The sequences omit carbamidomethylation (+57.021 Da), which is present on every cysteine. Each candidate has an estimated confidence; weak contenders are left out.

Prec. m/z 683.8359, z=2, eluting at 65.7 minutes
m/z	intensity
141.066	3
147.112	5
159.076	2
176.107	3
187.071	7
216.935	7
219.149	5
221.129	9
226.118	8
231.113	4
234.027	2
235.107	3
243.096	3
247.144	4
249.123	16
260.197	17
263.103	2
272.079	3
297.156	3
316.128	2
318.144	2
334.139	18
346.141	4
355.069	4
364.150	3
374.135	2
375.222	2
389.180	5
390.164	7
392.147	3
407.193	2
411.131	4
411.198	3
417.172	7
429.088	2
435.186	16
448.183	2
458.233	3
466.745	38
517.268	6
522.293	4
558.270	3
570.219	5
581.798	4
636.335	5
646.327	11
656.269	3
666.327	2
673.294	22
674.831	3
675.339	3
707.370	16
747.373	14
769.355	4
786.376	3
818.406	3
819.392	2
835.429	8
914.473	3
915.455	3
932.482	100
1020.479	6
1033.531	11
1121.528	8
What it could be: {"ADFTPQANFDIK": "firm, 99%"}
Modifications: none
Elemental formula: C62H91N15O20
Theoretical neutral mass: 1365.6565 Da
Precursor error: +0.6 ppm
Share of listed intensity explained: 75%
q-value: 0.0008
Protein match: Pyruvate dehydrogenase E1 component subunit alpha (pdha1b, E7F9W7)
Taxon: Danio rerio
Precursor neutral mass: 1365.657 Da
Termini: one end was not made by the enzyme
Marked peaks: 932.482 y8+; 466.745 y8++; 673.294 int PQANFD; 334.139 b3+; 260.197 y2+; 249.123 int FT; 707.370 y6+; 435.186 b4+; 1033.531 y9+; 221.129 int FT-CO; 226.118 int PQ; 835.429 y7+; 187.071 b2+; 417.172 b4-H2O+; 517.268 y9++; 147.112 y1+; 636.335 y5+; 346.141 int DFT-H2O; 581.798 y10-H2O++; 522.293 y4+; 231.113 int FT-H2O; 297.156 int PQA; 558.270 int PQANF; 818.406 y7-NH3+; 458.233 y8-NH3++; 915.455 y8-NH3+; 364.150 int DFT; 914.473 y8-H2O+; 411.198 int PQAN; 674.831 p-H2O++; 235.107 int DF-CO; 407.193 a4+; 159.076 a2+; 263.103 int DF; 316.128 b3-H2O+; 375.222 y3+; 448.183 int ANFD

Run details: The analysed material came from Danio rerio. The sample: material: photoreceptor outer segments (retina); genotype: wild type sibling; time: adult, 5 months; extract: sucrose gradient enriched outer segments. The digest was prepared with trypsin. Precursors were fragmented using HCD; instrument: Q Exactive HF.